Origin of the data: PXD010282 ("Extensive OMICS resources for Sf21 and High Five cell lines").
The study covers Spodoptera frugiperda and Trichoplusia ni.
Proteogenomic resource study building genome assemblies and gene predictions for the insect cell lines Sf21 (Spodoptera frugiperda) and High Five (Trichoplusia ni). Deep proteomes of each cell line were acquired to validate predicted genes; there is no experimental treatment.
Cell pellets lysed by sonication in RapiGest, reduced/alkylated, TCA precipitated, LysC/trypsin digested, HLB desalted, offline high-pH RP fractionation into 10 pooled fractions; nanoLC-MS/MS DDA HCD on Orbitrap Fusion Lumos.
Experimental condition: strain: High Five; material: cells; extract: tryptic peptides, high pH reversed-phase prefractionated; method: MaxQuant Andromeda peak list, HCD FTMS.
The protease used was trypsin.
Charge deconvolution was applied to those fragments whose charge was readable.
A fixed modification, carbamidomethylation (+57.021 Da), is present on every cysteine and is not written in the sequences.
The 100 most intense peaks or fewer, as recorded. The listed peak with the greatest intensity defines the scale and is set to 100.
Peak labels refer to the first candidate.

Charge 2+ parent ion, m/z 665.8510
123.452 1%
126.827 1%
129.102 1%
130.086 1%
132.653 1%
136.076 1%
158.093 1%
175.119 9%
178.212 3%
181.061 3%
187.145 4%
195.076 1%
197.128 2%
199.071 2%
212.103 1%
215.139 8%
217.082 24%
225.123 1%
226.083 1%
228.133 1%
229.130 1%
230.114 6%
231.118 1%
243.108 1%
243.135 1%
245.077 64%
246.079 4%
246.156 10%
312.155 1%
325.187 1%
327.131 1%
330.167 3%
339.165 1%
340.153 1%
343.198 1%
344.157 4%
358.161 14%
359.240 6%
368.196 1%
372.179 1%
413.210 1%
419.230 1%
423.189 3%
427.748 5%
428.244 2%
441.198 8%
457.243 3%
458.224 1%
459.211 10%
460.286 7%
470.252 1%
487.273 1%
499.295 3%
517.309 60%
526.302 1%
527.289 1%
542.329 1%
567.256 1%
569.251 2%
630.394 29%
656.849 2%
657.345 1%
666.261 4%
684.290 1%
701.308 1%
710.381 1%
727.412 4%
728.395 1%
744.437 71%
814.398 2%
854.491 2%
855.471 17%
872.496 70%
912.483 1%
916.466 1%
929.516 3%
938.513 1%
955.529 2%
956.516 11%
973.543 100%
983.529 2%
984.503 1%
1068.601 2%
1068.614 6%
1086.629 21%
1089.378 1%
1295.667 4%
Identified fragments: 158.093 is y1-NH3, 175.119 is y1, 187.145 is internal-LT-CO, 197.128 is internal-LT-H2O, 212.103 is internal-TQ-H2O, 215.139 is internal-LT, 217.082 is a2, 225.123 is internal-EL-H2O, 228.133 is internal-NL, 229.130 is y2-NH3, 230.114 is internal-TQ, 231.118 is internal-TQ isotope, 243.108 is internal-QN, 243.135 is internal-EL, 245.077 is b2, 246.079 is b2 isotope, 246.156 is y2, 325.187 is internal-LTQ-H2O, 330.167 is a3, 340.153 is b3-H2O, 343.198 is internal-LTQ, 344.157 is internal-TQN, 358.161 is b3, 359.240 is y3, 427.748 is y8-H2O²⁺, 441.198 is b4-H2O, 457.243 is internal-LTQN, 459.211 is b4, 460.286 is y4, 487.273 is y9²⁺, 499.295 is y5-H2O, 517.309 is y5, 630.394 is y6, 656.849 is precursor-H2O²⁺, 657.345 is precursor-H2O²⁺ isotope, 684.290 is b6-NH3, 701.308 is b6, 727.412 is y7-NH3, 744.437 is y7, 814.398 is b7, 854.491 is y8-H2O, 855.471 is y8-NH3, 872.496 is y8, 955.529 is y9-H2O, 956.516 is y9-NH3, 973.543 is y9, 1068.614 is y10-H2O, 1086.629 is y10
Candidate peptides:
1. DELTQNLGTIAR: confident
Molecular formula: C55H95N17O21; Precursor mass error: -1.0 ppm; Share of listed intensity explained: 92%; Cleavages seen: 10 of 11; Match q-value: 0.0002